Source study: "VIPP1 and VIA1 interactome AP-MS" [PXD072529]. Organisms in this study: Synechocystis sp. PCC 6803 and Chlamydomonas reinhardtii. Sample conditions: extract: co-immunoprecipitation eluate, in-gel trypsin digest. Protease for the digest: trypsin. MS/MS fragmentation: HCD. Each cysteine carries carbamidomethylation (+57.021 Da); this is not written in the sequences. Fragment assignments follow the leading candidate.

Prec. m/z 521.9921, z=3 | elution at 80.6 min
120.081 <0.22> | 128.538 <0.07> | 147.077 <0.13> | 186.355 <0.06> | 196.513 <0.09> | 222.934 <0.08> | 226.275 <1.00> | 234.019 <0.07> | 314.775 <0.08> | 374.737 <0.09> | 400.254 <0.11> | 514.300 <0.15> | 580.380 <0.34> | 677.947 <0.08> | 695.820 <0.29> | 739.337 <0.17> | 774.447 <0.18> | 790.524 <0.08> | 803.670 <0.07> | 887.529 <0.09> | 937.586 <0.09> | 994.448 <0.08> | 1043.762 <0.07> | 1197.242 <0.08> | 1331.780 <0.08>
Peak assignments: 120.081 b3-H2O++, 400.254 y4, 514.300 y5, 580.380 b6, 774.447 y7, 790.524 b8, 887.529 y8, 937.586 b9
Best match: AGKPILPLFINGPVK [very likely]
Modified residues: none; Chemical formula: C76H126N18O17; Theoretical neutral mass: 1562.9548 Da; Explained intensity: 32%; Cleavages seen: 6 of 14; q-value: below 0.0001; Protein match: Uncharacterized protein (CHLRE_06g301450v5, A0A2K3DR01); Residues: 146-160; Neutral mass: 1562.954 Da; Order not fixed by the main ion series: A1-L6, G12-K15